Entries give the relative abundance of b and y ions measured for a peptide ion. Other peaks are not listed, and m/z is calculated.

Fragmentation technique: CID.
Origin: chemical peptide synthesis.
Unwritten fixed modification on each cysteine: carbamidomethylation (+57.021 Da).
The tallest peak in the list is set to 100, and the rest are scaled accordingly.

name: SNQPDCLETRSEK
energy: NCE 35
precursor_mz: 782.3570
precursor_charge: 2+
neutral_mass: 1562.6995
x: [276.155, 330.141, 363.187, 511.750, 519.289, 542.221, 617.790, 620.336, 681.820, 709.304, 738.841, 749.379, 815.335, 862.463, 944.378, 1022.494, 1045.426, 1137.521, 1201.527, 1234.573, 1288.559, 1362.632, 1417.601]
rel: [2, 14, 4, 7, 3, 6, 65, 26, 8, 5, 19, 29, 9, 15, 8, 67, 5, 11, 10, 100, 4, 5, 15]
annotation: ["y2", "b3", "y3", "y8(2+)", "y4", "b5", "y10(2+)", "y5", "y11(2+)", "b12(2+)", "y12(2+)", "y6", "b7", "y7", "b8", "y8", "b9", "y9", "b10", "y10", "b11", "y11", "b12"]

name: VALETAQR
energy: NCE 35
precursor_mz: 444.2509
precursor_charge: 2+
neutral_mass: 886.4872
x: [171.113, 175.119, 284.197, 303.178, 359.198, 374.215, 394.717, 413.239, 475.262, 514.287, 585.324, 604.305, 713.383, 717.389, 788.426]
rel: [38, 12, 17, 11, 73, 21, 5, 26, 58, 5, 5, 61, 7, 100, 13]
annotation: ["b2", "y1", "b3", "y2", "y6(2+)", "y3", "y7(2+)", "b4", "y4", "b5", "b6", "y5", "b7", "y6", "y7"]

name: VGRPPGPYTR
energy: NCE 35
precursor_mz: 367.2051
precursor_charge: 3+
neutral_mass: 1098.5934
x: [175.119, 268.645, 276.167, 282.666, 331.193, 394.208, 412.724, 439.230, 472.259, 500.770, 536.283, 564.325, 593.304]
rel: [2, 20, 2, 8, 4, 3, 1, 5, 12, 100, 6, 9, 2]
annotation: ["y1", "y4(2+)", "y2", "b6(2+)", "b7(2+)", "y7(2+)", "b8(2+)", "y3", "y8(2+)", "y9(2+)", "y4", "b6", "y5"]

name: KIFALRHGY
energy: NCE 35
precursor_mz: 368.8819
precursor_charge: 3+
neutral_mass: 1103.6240
x: [182.081, 239.103, 266.635, 287.192, 323.177, 358.696, 376.162, 432.230, 433.772, 460.292, 462.282, 488.772, 532.263, 573.376, 645.347, 716.384]
rel: [26, 18, 1, 4, 3, 1, 4, 63, 19, 3, 80, 100, 2, 2, 2, 4]
annotation: ["y1", "y2", "y4(2+)", "b5(2+)", "y5(2+)", "y6(2+)", "y3", "y7(2+)", "b7(2+)", "b4", "b8(2+)", "y8(2+)", "y4", "b5", "y5", "y6"]

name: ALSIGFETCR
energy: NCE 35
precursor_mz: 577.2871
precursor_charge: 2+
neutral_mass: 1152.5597
x: [175.119, 185.128, 272.160, 335.150, 356.658, 385.245, 436.197, 441.711, 442.266, 485.227, 541.769, 565.240, 589.334, 712.308, 718.377, 769.330, 819.425, 882.414, 969.446, 979.455]
rel: [2, 6, 21, 8, 8, 8, 17, 6, 13, 54, 5, 29, 2, 31, 7, 100, 3, 19, 34, 2]
annotation: ["y1", "b2", "b3", "y2", "y5(2+)", "b4", "y3", "y7(2+)", "b5", "y8(2+)", "y9(2+)", "y4", "b6", "y5", "b7", "y6", "b8", "y7", "y8", "b9"]

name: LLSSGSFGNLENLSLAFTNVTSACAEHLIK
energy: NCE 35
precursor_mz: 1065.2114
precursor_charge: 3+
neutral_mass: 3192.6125
x: [458.261, 510.340, 514.763, 545.293, 565.287, 614.821, 639.382, 671.843, 692.361, 710.420, 722.367, 749.383, 795.901, 831.419, 863.426, 870.450, 887.961, 931.477, 941.487, 976.510, 988.019, 1028.519, 1045.041, 1105.552, 1109.562, 1129.567, 1166.104, 1219.595, 1223.126, 1228.635, 1251.636, 1325.171, 1332.679, 1342.678, 1368.687, 1397.197, 1411.177, 1419.711, 1440.714, 1443.726, 1467.719, 1484.229, 1524.261, 1532.796, 1590.794, 1603.833, 1661.832, 1750.901]
rel: [1, 5, 3, 2, 4, 2, 3, 4, 5, 4, 9, 3, 19, 24, 4, 12, 17, 40, 11, 7, 17, 16, 32, 4, 49, 25, 32, 2, 28, 5, 100, 51, 5, 7, 27, 28, 3, 2, 16, 8, 4, 44, 2, 4, 5, 3, 3, 2]
annotation: ["b5", "y4", "y9(2+)", "b6", "y10(2+)", "y11(2+)", "y5", "y12(2+)", "b7", "y6", "y13(2+)", "b8", "y14(2+)", "y15(2+)", "b9", "y7", "y16(2+)", "y17(2+)", "y8", "b10", "y18(2+)", "y9", "y19(2+)", "b11", "y20(2+)", "y10", "y21(2+)", "b12", "y22(2+)", "y11", "y23(2+)", "y24(2+)", "b13", "y12", "y25(2+)", "y26(2+)", "b27(2+)", "b14", "y27(2+)", "y13", "b28(2+)", "y28(2+)", "b29(2+)", "b15", "y14", "b16", "y15", "b17"]

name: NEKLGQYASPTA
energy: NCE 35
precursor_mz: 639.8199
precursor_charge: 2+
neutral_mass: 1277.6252
x: [191.103, 244.093, 288.155, 372.188, 375.187, 446.225, 452.730, 485.272, 496.246, 518.277, 542.293, 544.772, 582.798, 595.296, 609.288, 670.352, 737.346, 794.368, 833.415, 904.452, 907.452, 991.484, 1035.547]
rel: [2, 5, 49, 5, 39, 5, 1, 14, 3, 2, 6, 3, 3, 13, 22, 22, 5, 14, 15, 75, 22, 100, 19]
annotation: ["y2", "b2", "y3", "b3", "y4", "y5", "b8(2+)", "b4", "b9(2+)", "y10(2+)", "b5", "b10(2+)", "y11(2+)", "b11(2+)", "y6", "b6", "y7", "y8", "b7", "b8", "y9", "b9", "y10"]

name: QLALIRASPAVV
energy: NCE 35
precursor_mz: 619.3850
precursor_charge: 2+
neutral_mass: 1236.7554
x: [217.155, 242.150, 313.187, 385.245, 426.271, 472.277, 475.793, 511.311, 539.355, 543.314, 560.846, 695.456, 699.415, 766.493, 812.499, 853.525, 925.583, 996.620, 1021.615]
rel: [3, 3, 3, 26, 4, 3, 1, 17, 3, 2, 100, 5, 8, 4, 8, 34, 5, 10, 6]
annotation: ["y2", "b2", "b3", "y4", "b4", "y5", "b9(2+)", "b10(2+)", "b5", "y6", "b11(2+)", "b6", "y7", "b7", "y8", "b8", "y9", "y10", "b10"]

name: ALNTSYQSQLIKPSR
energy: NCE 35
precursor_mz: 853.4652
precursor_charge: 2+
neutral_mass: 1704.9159
x: [262.151, 299.171, 359.204, 400.219, 464.782, 487.299, 528.812, 600.383, 610.343, 650.314, 653.859, 704.383, 713.467, 722.893, 761.405, 778.373, 817.947, 841.525, 865.405, 928.557, 993.464, 1056.616, 1106.548, 1219.679, 1306.711, 1347.727, 1407.759, 1444.779, 1521.802, 1531.812]
rel: [3, 3, 71, 3, 1, 100, 3, 28, 9, 3, 9, 21, 19, 1, 59, 4, 29, 29, 3, 50, 15, 44, 32, 68, 24, 6, 7, 3, 3, 1]
annotation: ["y2", "b3", "y3", "b4", "y8(2+)", "y4", "y9(2+)", "y5", "y10(2+)", "b6", "y11(2+)", "y12(2+)", "y6", "b13(2+)", "y13(2+)", "b7", "y14(2+)", "y7", "b8", "y8", "b9", "y9", "b10", "y10", "y11", "b12", "y12", "b13", "y13", "b14"]

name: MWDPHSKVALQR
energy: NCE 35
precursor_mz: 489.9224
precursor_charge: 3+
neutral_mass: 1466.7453
x: [175.119, 303.178, 318.127, 401.251, 416.262, 433.154, 441.700, 469.780, 518.307, 526.753, 575.820, 583.295, 586.367, 647.324, 667.266, 668.860, 801.494]
rel: [2, 2, 16, 4, 6, 39, 4, 12, 100, 5, 46, 1, 4, 1, 2, 81, 2]
annotation: ["y1", "y2", "b2", "y7(2+)", "y3", "b3", "b7(2+)", "y8(2+)", "y9(2+)", "b9(2+)", "y10(2+)", "b10(2+)", "y5", "b11(2+)", "b5", "y11(2+)", "y7"]

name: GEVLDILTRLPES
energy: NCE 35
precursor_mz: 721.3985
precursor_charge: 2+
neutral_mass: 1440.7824
x: [332.145, 399.224, 445.229, 499.287, 514.251, 555.830, 578.832, 601.330, 604.356, 627.335, 628.366, 668.877, 692.888, 702.378, 740.419, 815.462, 841.467, 928.546, 997.568, 1043.573, 1110.652]
rel: [41, 1, 23, 3, 2, 4, 1, 11, 10, 7, 3, 22, 2, 10, 5, 7, 8, 3, 35, 3, 100]
annotation: ["y3", "b4", "y4", "b9(2+)", "b5", "b10(2+)", "y10(2+)", "y5", "b11(2+)", "b6", "y11(2+)", "b12(2+)", "y12(2+)", "y6", "b7", "y7", "b8", "y8", "b9", "y9", "b10"]

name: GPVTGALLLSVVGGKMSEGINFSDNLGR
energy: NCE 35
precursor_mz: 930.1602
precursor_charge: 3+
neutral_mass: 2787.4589
x: [345.224, 355.198, 412.219, 459.267, 461.723, 483.256, 518.265, 546.775, 574.294, 596.340, 654.813, 661.326, 675.411, 709.424, 720.333, 740.931, 784.380, 808.395, 812.891, 822.508, 841.402, 848.969, 877.479, 890.936, 909.540, 922.438, 934.021, 940.470, 983.986, 991.043, 1008.609, 1035.522, 1040.528, 1064.577, 1092.543, 1097.070, 1107.677, 1108.093, 1153.612, 1164.699, 1165.607, 1189.131, 1217.642, 1221.586, 1222.628, 1268.165, 1279.170, 1307.681, 1308.618, 1317.700, 1349.815, 1439.658, 1480.856, 1567.888, 1696.930, 1753.952, 1867.036]
rel: [3, 5, 4, 17, 1, 6, 1, 3, 11, 16, 5, 44, 7, 24, 8, 7, 28, 40, 53, 38, 95, 16, 40, 84, 24, 49, 2, 11, 100, 25, 9, 13, 90, 35, 38, 78, 20, 21, 58, 14, 13, 39, 75, 14, 17, 83, 19, 3, 28, 16, 8, 6, 7, 4, 4, 2, 1]
annotation: ["y3", "b4", "b5", "y4", "y8(2+)", "b6", "y9(2+)", "y10(2+)", "y5", "b7", "y12(2+)", "y6", "b15(2+)", "b8", "y13(2+)", "b16(2+)", "y14(2+)", "y7", "y15(2+)", "b9", "y16(2+)", "b18(2+)", "b19(2+)", "y17(2+)", "b10", "y8", "b20(2+)", "y18(2+)", "y19(2+)", "b21(2+)", "b11", "y9", "y20(2+)", "b22(2+)", "y10", "y21(2+)", "b12", "b23(2+)", "y22(2+)", "b13", "b24(2+)", "y23(2+)", "y24(2+)", "y11", "b25(2+)", "y25(2+)", "b26(2+)", "b27(2+)", "y12", "y26(2+)", "b15", "y13", "b16", "b17", "b18", "b19", "b20"]

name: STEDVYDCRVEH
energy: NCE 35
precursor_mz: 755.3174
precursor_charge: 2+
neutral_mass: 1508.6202
x: [285.119, 384.188, 433.157, 489.709, 532.225, 539.243, 540.289, 563.727, 596.756, 661.278, 677.783, 695.288, 700.320, 711.801, 810.315, 815.346, 970.346, 978.410, 1077.478, 1126.447, 1192.505, 1225.515, 1321.548, 1354.558]
rel: [4, 3, 14, 5, 12, 27, 10, 3, 28, 27, 5, 5, 68, 9, 11, 36, 3, 100, 17, 9, 13, 25, 5, 68]
annotation: ["y2", "y3", "b4", "y7(2+)", "b5", "y8(2+)", "y4", "b9(2+)", "y9(2+)", "y10(2+)", "b11(2+)", "b6", "y5", "y11(2+)", "b7", "y6", "b8", "y7", "y8", "b9", "y9", "b10", "y10", "b11"]